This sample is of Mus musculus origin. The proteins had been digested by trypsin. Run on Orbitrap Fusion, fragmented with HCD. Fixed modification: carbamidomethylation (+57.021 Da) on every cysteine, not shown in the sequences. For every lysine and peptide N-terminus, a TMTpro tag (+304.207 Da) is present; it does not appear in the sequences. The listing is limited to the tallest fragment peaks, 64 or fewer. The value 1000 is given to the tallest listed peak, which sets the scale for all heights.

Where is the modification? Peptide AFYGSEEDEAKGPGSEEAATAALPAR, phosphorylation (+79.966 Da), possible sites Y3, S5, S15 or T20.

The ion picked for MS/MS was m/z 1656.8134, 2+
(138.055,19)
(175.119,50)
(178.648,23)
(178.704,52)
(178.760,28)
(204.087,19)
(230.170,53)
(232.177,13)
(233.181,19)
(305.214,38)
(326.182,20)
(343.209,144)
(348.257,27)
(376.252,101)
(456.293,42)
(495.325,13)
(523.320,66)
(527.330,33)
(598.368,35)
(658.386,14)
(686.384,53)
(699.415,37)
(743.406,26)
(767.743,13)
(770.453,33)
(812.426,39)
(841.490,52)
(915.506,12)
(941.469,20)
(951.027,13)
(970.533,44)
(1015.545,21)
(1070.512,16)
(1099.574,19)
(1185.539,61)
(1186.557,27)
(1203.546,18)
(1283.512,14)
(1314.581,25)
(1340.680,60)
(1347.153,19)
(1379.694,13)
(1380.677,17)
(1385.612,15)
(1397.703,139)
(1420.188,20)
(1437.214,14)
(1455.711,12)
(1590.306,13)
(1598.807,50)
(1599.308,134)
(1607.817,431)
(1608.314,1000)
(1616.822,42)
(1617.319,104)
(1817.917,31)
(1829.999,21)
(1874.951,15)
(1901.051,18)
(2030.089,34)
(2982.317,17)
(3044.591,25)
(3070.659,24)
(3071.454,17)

The modification is located at S5, i.e. AFYGS(+79.97)EEDEAKGPGSEEAATAALPAR. The observation of b3 at 686.384 and b4 at 743.406 is consistent with S5 and inconsistent with Y3. The modification must be on S5, not on S15, to fit y14 at 1340.680, y15 at 1397.703 and y18 at 2030.089. The observation of y9 at 841.490, y14 at 1340.680 and y15 at 1397.703 is consistent with S5 and inconsistent with T20.

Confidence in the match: firm, 99%
Identified fragments: 175.12: y1, 343.21: y3, 456.29: y4, 527.33: y5, 598.37: y6, 699.42: y7, 770.45: y8, 841.49: y9, 970.53: y10, 1099.57: y11, 1340.68: y14, 1397.70: y15, 1830.00: y16, 915.51: y16²⁺, 1901.05: y17, 951.03: y17²⁺, 2030.09: y18, 1015.55: y18²⁺, 376.25: b1, 523.32: b2, 686.38: b3, 743.41: b4, 1283.51: b8, 326.18: y3-NH3, 1379.69: y15-H2O, 1380.68: y15-NH3, 1420.19: y25-H3PO4²⁺, 812.43: b5-H3PO4, 941.47: b6-H3PO4, 1070.51: b7-H3PO4, 1185.54: b8-H3PO4, 1314.58: b9-H3PO4, 1385.61: b10-H3PO4, 1817.92: b11-H3PO4, 1874.95: b12-H3PO4, 348.26: a1, 495.33: a2, 658.39: a3, 1607.82: precursor-H3PO4²⁺, 305.21: cleaved tag, 1608.31: precursor-H3PO4²⁺ iso1